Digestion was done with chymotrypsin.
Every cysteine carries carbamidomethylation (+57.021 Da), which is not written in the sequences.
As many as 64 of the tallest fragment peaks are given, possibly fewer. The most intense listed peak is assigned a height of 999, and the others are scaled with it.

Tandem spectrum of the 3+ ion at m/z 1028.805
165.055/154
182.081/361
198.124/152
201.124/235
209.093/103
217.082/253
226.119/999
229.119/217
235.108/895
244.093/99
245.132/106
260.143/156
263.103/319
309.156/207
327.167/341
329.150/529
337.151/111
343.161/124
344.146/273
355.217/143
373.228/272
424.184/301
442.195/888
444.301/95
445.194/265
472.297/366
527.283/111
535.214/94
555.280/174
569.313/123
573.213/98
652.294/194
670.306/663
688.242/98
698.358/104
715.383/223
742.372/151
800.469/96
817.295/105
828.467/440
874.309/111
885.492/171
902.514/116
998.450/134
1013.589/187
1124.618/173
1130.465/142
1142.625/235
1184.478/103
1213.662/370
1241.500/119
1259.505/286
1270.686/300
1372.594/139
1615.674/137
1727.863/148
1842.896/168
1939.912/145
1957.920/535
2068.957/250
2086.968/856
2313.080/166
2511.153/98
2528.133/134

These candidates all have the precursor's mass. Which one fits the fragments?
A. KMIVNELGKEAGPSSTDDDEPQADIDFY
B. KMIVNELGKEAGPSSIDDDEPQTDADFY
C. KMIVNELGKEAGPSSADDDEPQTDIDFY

C, peptide KMIVNELGKEAGPSSADDDEPQTDIDFY.

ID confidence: confident, 99%
Annotation: 226.119 (internal PQ) | 235.108 (internal DF-CO) | 442.195 (internal PQTD) | 2086.968 (b20+) | 670.306 (internal PQTDID) | 1957.920 (b19+) | 329.150 (y2+) | 828.467 (b7+) | 1213.662 (b11+) | 472.297 (b4+) | 182.081 (y1+) | 327.167 (internal PQT) | 263.103 (internal DF) | 1270.686 (b12+) | 344.146 (internal DID) | 373.228 (b3+) | 445.194 (internal TDID) | 217.082 (internal TD) | 2068.957 (b20-H2O+) | 201.124 (internal DI-CO) | 1142.625 (b10+) | 715.383 (b6+) | 229.119 (internal DI) | 309.156 (internal PQT-H2O) | 1013.589 (b9+) | 555.280 (internal PQTDI) | 1124.618 (b10-H2O+) | 885.492 (b8+) | 1842.896 (b18+) | 260.143 (b2+) | 198.124 (internal PQ-CO) | 1727.863 (b17+) | 1939.912 (b19-H2O+) | 355.217 (b3-H2O+) | 998.450 (y8+) | 2528.133 (b24+) | 343.161 (internal VNE) | 569.313 (b5-NH3+) | 245.132 (internal MI) | 698.358 (b6-NH3+) | 244.093 (internal NE) | 573.213 (internal PSSADD) | 800.469 (a7+) | 444.301 (a4+)